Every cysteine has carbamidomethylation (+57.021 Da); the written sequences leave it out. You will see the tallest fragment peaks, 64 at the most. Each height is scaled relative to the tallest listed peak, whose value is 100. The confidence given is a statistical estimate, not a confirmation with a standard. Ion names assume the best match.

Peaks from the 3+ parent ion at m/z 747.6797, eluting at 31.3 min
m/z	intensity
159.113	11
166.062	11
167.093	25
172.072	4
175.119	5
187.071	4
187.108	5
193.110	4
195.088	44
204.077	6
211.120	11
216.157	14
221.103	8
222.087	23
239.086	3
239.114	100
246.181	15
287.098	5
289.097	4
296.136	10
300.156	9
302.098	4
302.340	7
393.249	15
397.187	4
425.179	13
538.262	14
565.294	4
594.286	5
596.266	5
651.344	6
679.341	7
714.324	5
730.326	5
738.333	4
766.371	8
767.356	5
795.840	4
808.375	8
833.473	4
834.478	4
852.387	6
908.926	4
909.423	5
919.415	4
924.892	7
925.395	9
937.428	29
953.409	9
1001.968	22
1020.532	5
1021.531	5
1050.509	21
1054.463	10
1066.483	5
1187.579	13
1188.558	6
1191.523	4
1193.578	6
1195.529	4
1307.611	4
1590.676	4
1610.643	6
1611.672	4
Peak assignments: int. HG-CO 167.093, int. NG 172.072, int. GE 187.071, int. HG 195.088, a2 211.120, b2-H2O 221.103, b2 239.114, y2 246.181, int. NGD 287.098, int. CQ 289.097, b3 296.136, int. GEI 300.156, y3 393.249, b4 425.179, b5 538.262, y5 565.294, y10 2+ 594.286, b10 2+ 596.266, b6 651.344, y6 679.341, y12 2+ 738.333, b7 766.371, y13 2+ 795.840, y7 808.375, y14 2+ 852.387, y15 2+ 908.926, y15 2+ isotope 909.423, y8-H2O 919.415, b16 2+ 924.892, b16 2+ isotope 925.395, y8 937.428, y17 2+ 1001.968, y9 1050.509, b9 1054.463, y10 1187.579, b10 1191.523, y13 1590.676
Best candidate: THGEILDCQHIEENGDFVK, 99%
Mods: only the fixed ones; Calculated monoisotopic mass: 2240.0168 Da; Matched intensity: 73%; Bonds covered: 14 of 18; Precursor neutral mass: 2240.017 Da; Residues whose order the peaks leave open: T1-H2, C8-Q9, G15-D16, V18-K19

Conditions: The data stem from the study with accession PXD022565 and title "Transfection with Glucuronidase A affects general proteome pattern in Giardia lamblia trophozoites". Material from Giardia duodenalis assemblage B was analysed. Sample details: strain: WBC6; material: trophozoites; genotype: wild type (untransfected); medium: modified TYI-S-33. For digestion, trypsin was used. Measured on Q Exactive HF (HCD).